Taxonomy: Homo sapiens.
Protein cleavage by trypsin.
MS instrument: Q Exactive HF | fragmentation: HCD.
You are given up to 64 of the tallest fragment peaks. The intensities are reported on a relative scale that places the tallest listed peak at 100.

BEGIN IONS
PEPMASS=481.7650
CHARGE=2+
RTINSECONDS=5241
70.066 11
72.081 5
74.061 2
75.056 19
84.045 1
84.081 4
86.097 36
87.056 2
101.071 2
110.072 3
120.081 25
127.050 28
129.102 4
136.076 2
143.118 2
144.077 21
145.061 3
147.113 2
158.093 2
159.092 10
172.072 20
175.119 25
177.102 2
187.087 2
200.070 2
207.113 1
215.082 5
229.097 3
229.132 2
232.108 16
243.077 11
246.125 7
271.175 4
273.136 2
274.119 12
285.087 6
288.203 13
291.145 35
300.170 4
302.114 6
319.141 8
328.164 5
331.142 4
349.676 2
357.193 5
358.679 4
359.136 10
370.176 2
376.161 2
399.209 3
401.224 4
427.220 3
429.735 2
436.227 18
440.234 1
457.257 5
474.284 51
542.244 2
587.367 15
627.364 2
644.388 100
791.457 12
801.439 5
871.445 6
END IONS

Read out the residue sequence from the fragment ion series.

A neutral mass of 961.515 Da follows from the precursor at m/z 481.7650 with charge 2+.

y ions: C-terminus first, starting mass water plus a proton (19.018):
y1 175.119: +156.101 = R
y2 288.203: +113.084 = L/I
y3 474.284: +186.081 = W
y4 587.367: +113.083 = L/I
y5 644.388: +57.021 = G
y6 791.457: +147.069 = F
MH+ - last y ion: 171.07 = N with the terminal +57.02

b ions in order from the N-terminus, measured from a proton (1.007):
b1 172.072: +171.065 = N with the terminal +57.02
b2 319.141: +147.069 = F
b3 376.161: +57.020 = G

Record: peptide (cam)-NFGIWLR, matched; mass 961.513 Da, calculated. The ladders do not distinguish L from I.

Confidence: good
What each peak is:
  644.388 y5
  474.284 y3
  86.097 Imm-L/I
  291.145 a2
  120.081 Imm-F
  175.119 y1
  144.077 a1
  172.072 b1
  587.367 y4
  288.203 y2
  791.457 y6
  159.092 Imm-W
  359.136 b3-NH3
  319.141 b2
  302.114 b2-NH3
  457.257 y3-NH3
  357.193 GIW internal
  300.170 IW internal
  271.175 y2-NH3
  158.093 y1-NH3
  376.161 b3
  87.056 Imm-N
  627.364 y5-NH3